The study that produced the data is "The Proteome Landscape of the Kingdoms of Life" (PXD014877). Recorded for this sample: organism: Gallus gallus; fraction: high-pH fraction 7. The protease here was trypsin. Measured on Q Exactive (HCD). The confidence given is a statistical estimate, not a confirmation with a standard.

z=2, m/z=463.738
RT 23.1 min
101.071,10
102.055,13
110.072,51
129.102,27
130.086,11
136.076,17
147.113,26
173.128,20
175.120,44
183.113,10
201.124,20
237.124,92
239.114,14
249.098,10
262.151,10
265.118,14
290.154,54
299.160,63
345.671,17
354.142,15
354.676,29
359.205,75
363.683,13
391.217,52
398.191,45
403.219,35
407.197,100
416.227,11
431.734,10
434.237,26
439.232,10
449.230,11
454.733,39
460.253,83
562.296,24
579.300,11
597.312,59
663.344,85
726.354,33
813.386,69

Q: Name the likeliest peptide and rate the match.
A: ISEHTPSR (0.99)

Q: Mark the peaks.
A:
immonium E	102.06
immonium H	110.07
a(2)	173.13
y(1)	175.12
b(2)-H2O	183.11
b(2)	201.12
internal HT	239.11
y(2)	262.15
y(5)-H2O 2+	290.15
y(5) 2+	299.16
internal SEH	354.14
y(6)-H2O 2+	354.68
y(3)	359.21
y(6) 2+	363.68
y(7)-H2O 2+	398.19
y(7) 2+	407.20
precursor-H2O 2+	454.73
y(4)	460.25
y(5)-H2O	579.30
y(5)	597.31
y(6)	726.35
y(7)	813.39

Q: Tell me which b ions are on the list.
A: b2.

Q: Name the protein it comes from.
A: Fructose-bisphosphate aldolase (ALDOA, A0A8V0X7U8, Gallus gallus), residues 154 to 161.

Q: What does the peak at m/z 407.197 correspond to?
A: The ion y(7) 2+ accounts for m/z 407.197: the last 7 residues (SEHTPSR), charge 2+.

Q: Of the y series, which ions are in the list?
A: y1, y2, y3, y4, y5, y6 and y7.